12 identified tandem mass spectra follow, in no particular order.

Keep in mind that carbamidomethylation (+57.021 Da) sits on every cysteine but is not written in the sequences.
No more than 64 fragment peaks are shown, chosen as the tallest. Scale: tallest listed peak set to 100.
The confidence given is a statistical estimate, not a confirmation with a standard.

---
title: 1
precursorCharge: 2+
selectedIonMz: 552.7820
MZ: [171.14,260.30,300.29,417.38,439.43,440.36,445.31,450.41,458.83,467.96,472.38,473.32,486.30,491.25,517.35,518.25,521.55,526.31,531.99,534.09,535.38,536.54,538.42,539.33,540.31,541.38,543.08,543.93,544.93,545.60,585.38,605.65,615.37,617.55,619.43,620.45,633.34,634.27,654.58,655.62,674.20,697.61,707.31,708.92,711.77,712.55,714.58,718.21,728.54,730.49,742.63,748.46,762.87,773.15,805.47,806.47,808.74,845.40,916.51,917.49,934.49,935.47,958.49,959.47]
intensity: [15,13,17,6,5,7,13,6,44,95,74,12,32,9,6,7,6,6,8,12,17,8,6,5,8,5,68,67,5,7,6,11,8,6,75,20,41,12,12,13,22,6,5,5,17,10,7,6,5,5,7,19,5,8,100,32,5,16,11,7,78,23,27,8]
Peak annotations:
171.14  b2
260.30  y2
300.29  b3
467.96  y8++
472.38  y4
473.32  y4 13C
486.30  b5
615.37  b6-H2O
619.43  y5
620.45  y5 13C
633.34  b6
634.27  b6 13C
748.46  y6
805.47  y7
806.47  y7 13C
845.40  b8
916.51  y8-H2O
934.49  y8
935.47  y8 13C
958.49  b9
959.47  b9 13C
Peptide: GIEGEFPDIK, almost certain
Formula: C50H77N11O17

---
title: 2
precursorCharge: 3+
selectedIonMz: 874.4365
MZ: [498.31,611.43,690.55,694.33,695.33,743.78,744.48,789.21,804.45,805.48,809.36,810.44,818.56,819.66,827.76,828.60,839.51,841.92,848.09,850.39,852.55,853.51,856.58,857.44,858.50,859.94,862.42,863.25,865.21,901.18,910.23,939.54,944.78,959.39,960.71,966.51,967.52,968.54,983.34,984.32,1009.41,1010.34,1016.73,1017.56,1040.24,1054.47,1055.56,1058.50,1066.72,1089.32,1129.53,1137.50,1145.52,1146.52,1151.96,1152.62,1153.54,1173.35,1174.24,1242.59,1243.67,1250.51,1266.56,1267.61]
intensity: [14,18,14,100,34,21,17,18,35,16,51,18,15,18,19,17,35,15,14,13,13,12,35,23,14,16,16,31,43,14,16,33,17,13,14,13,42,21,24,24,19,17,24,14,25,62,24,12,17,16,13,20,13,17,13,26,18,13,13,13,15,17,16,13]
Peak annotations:
690.55  y12++
804.45  y7
805.48  y7 13C
967.52  y8
968.54  y8 13C
1066.72  b19++
1129.53  b10
1152.62  y10
1153.54  y10 13C
1242.59  b11
1266.56  y11
1267.61  y11 13C
Peptide: LKADVEETGWILNGQYSQVDVEK, highly likely
Formula: C116H181N29O40

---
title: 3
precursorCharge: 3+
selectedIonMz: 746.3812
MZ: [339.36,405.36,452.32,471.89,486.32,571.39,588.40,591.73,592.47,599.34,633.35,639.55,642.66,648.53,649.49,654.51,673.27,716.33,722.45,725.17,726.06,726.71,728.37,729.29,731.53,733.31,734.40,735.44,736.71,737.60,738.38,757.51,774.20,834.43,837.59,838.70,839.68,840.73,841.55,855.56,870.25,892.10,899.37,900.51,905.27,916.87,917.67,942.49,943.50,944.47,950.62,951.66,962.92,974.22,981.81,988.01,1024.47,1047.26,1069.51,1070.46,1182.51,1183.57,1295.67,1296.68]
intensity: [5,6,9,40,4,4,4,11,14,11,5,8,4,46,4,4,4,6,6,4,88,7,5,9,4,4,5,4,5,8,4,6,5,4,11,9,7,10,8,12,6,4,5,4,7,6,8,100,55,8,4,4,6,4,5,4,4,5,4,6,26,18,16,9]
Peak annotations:
405.36  y3
471.89  y8++
591.73  b12++
639.55  b13-H2O++
648.53  b13++
729.29  a7
942.49  y8
943.50  y8 13C
1069.51  b11
1182.51  b12
1183.57  b12 13C
1295.67  b13
1296.68  b13 13C
Peptide: IVNEEGDGPTGLIPAQQLEEK, highly likely
Formula: C96H157N25O36

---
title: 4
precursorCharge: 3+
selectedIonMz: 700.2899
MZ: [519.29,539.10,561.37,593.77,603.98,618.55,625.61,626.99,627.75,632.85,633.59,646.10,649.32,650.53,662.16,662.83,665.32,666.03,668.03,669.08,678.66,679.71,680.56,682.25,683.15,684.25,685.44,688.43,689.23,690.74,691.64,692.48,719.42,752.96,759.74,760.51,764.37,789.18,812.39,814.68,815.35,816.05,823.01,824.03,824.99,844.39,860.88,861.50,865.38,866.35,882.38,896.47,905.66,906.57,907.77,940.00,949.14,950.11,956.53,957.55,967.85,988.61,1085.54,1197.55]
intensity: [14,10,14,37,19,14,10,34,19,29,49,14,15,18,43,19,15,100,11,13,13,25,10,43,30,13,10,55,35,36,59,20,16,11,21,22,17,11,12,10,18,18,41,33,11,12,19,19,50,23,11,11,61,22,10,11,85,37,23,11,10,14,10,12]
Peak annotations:
633.59  y10++
649.32  y5
662.16  y16+++
759.74  y12++
764.37  y6
865.38  y7
866.35  y7 13C
905.66  y14++
949.14  y15++
Peptide: DSSYQDHQCITDMHSFK, almost certain
Formula: C87H127N25O32S2

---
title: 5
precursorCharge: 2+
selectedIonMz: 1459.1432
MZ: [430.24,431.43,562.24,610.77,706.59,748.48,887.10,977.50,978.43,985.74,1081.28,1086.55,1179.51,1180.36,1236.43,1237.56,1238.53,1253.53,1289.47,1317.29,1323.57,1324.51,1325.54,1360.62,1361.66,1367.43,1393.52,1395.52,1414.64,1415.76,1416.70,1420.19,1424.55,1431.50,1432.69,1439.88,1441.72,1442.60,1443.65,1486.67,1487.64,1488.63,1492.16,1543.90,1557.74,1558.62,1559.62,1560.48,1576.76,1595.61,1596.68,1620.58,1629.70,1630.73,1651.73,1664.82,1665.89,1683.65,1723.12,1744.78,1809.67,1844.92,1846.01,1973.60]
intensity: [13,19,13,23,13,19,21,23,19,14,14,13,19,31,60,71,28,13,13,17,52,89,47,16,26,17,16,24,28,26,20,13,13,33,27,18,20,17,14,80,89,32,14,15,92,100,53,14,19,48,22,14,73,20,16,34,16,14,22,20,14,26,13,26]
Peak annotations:
430.24  y4
977.50  y8
1179.51  y10
1236.43  y11
1289.47  b12
1323.57  y12
1360.62  b13
1414.64  b14-NH3
1415.76  b14-NH3 13C
1431.50  b14
1432.69  b14 13C
1486.67  y13
1487.64  y13 13C
1557.74  y14
1558.62  y14 13C
1576.76  b15-H2O
Peptide: IVEADTSDDQTNAAYSGSDETWMALAR, highly likely
Formula: C121H185N33O49S
Protein match: Sodium/potassium-transporting ATPase subunit alpha (CGI_10005591, K1R0L4)
Organism: Magallana gigas

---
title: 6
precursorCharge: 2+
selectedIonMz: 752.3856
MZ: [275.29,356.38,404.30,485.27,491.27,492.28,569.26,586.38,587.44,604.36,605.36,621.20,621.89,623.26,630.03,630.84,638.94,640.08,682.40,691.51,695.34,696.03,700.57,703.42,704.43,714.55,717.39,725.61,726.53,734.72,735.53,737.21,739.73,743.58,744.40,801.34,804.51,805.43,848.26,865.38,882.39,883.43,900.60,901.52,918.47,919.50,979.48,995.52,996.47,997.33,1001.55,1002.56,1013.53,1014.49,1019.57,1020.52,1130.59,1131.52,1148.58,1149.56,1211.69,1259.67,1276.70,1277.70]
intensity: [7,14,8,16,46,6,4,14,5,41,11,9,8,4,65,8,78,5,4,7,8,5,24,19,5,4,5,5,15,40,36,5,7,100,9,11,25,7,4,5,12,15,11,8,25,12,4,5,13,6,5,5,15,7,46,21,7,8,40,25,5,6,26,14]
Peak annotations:
275.29  y3
356.38  b3
404.30  y4
485.27  b4
491.27  y5
492.28  y5 13C
569.26  b5-NH3
586.38  b5 or y6-H2O
604.36  y6
605.36  y6 13C
630.03  y12-H2O++
638.94  y12++
682.40  b6-H2O
695.34  y13++
703.42  y7
704.43  y7 13C
743.58  parent-H2O++
801.34  b7
804.51  y8
805.43  y8 13C
882.39  b8-H2O
883.43  b8-NH3
900.60  b8 or y9-H2O
918.47  y9
919.50  y9 13C
995.52  b9-H2O
996.47  b9-NH3
997.33  b9-NH3 13C
1001.55  y10-H2O
1002.56  y10-NH3
1013.53  b9
1014.49  b9 13C
1019.57  y10
1020.52  y10 13C
1130.59  y11-H2O
1131.52  y11-NH3
1148.58  y11
1149.56  y11 13C
1211.69  b11-H2O
1259.67  y12-NH3
1276.70  y12
1277.70  y12 13C
Peptide: NLQETNTVLSEGAK, almost certain
Formula: C62H106N18O25

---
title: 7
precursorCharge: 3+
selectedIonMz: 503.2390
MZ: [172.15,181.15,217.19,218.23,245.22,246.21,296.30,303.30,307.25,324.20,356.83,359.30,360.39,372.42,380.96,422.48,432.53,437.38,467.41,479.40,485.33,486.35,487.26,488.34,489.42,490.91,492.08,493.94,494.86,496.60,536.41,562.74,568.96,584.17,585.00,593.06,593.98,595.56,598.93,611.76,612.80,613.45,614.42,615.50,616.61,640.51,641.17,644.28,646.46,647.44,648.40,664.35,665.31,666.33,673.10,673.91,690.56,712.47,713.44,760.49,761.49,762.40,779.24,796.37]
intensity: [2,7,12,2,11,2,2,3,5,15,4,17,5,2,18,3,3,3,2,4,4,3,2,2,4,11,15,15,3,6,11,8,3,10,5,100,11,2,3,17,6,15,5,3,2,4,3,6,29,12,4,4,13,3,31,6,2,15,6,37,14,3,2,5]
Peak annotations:
324.20  b2
356.83  y6++
422.48  y7++
437.38  b3
479.40  y8++
536.41  y9++
593.06  y10++
613.45  y5
614.42  y5 13C
665.31  b5
666.33  b5 13C
673.10  y11++
712.47  y6
713.44  y6 13C
796.37  b6
Peptide: YCLNNMVDHITK, almost certain
Formula: C64H102N18O20S2

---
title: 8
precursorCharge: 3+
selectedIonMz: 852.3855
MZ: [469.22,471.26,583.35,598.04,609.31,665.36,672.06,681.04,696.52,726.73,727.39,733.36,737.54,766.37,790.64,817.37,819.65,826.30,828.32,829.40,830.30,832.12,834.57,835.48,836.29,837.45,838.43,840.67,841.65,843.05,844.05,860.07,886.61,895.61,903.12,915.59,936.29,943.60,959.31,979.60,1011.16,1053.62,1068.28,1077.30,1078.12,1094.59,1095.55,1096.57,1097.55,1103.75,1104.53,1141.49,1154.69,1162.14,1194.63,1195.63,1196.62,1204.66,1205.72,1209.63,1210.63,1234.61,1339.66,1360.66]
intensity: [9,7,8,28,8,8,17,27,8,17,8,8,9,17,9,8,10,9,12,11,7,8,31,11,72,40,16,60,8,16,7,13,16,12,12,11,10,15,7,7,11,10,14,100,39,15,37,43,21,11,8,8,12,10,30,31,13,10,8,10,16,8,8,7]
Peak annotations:
665.36  y6
733.36  b7
737.54  b14-H2O++
766.37  y7
817.37  b8-NH3
834.57  b8
835.48  b8 13C
860.07  b16++
886.61  b17-H2O++
895.61  b17++
1053.62  b20++
1194.63  b11
Peptide: NDTDASETMNDILAQVATNTDTSK, highly likely
Formula: C101H167N29O46S

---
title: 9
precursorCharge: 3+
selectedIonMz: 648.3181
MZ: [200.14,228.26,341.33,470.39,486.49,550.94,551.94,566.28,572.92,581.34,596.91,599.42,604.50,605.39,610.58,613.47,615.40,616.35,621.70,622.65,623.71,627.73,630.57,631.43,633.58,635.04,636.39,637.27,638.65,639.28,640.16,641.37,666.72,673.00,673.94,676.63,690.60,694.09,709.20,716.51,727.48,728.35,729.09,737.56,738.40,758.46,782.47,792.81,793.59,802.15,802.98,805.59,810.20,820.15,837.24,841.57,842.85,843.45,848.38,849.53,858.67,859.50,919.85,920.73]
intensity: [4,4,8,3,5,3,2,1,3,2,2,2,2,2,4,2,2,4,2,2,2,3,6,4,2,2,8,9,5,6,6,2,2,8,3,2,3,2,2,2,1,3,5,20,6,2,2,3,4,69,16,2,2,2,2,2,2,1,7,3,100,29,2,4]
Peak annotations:
200.14  a2
228.26  b2
341.33  b3
470.39  b4
550.94  y10++
615.40  y11++
673.00  y12++
737.56  y13++
802.15  y14++
858.67  y15++
Peptide: NLLEEDEEPQVKPSGMK, highly likely
Formula: C82H135N21O31S
Protein match: Ion transport domain-containing protein (A0A8W8JLH0)
Organism: Magallana gigas

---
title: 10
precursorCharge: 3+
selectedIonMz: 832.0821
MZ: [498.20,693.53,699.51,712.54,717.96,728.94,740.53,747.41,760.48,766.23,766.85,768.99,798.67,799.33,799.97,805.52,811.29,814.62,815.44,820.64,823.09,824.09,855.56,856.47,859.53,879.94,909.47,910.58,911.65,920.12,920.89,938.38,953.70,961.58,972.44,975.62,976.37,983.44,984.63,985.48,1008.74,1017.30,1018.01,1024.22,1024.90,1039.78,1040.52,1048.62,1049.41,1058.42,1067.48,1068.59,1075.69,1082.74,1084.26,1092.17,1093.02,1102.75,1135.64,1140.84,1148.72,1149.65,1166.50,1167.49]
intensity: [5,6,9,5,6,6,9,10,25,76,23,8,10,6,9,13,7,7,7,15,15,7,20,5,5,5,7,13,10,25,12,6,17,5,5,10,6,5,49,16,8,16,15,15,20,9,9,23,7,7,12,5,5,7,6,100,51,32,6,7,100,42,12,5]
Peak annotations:
712.54  y13++
740.53  y7-NH3
766.23  y21+++
798.67  y15++
855.56  y16++
920.12  y17++
938.38  b9-H2O
975.62  y18-H2O++
984.63  y18++
1018.01  b19++
1048.62  y19++
1082.74  b20++
1092.17  y20++
1148.72  y21++
Peptide: VVISQEENGDDIDHDALLAEAIK, highly likely
Formula: C106H172N28O41

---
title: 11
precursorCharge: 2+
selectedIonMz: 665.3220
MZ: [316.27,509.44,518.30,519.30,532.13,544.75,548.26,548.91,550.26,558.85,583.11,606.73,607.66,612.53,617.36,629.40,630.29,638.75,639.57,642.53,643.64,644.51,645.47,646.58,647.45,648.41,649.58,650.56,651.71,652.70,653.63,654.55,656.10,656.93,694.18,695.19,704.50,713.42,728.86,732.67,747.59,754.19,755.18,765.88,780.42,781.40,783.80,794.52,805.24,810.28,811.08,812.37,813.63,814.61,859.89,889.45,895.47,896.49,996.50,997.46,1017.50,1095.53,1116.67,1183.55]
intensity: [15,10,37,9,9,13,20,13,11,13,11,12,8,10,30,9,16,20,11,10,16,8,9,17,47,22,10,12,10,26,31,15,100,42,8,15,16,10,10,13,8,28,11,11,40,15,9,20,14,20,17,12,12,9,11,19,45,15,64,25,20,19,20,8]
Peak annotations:
316.27  b3-H2O
518.30  y4
519.30  y4 13C
548.26  y9++
550.26  b5
617.36  y5
656.10  parent-H2O++
713.42  b6
780.42  y6
781.40  y6 13C
812.37  b7
895.47  y7
896.49  y7 13C
996.50  y8
997.46  y8 13C
1095.53  y9
1183.55  b10
Peptide: FSVTDYVNQEK, almost certain
Formula: C59H88N14O21

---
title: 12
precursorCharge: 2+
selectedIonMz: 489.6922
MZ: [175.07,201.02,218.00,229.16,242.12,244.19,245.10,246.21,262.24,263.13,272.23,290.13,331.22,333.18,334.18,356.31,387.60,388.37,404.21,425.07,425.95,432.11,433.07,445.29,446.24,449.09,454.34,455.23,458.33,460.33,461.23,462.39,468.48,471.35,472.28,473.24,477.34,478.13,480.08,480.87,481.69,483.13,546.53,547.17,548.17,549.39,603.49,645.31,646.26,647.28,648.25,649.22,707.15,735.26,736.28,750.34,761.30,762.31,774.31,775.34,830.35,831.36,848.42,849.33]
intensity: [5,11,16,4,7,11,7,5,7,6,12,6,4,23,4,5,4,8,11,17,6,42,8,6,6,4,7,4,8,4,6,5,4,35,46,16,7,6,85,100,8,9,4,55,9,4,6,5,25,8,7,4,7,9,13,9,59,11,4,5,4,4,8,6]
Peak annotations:
175.07  y1
201.02  b2-NH3
218.00  b2
272.23  y2
333.18  b3
432.11  b4 or y3
480.87  parent-H2O++
547.17  y4
548.17  y4 13C
646.26  y5
647.28  y5 13C
707.15  b6
761.30  y6
762.31  y6 13C
Peptide: GCDVDCPR, almost certain
Formula: C36H59N13O15S2

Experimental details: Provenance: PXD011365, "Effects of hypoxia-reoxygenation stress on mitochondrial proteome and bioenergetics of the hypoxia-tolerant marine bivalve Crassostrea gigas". Species: Magallana gigas. Cleaved with trypsin. MS2 resolution: low (0.5 m/z tolerance).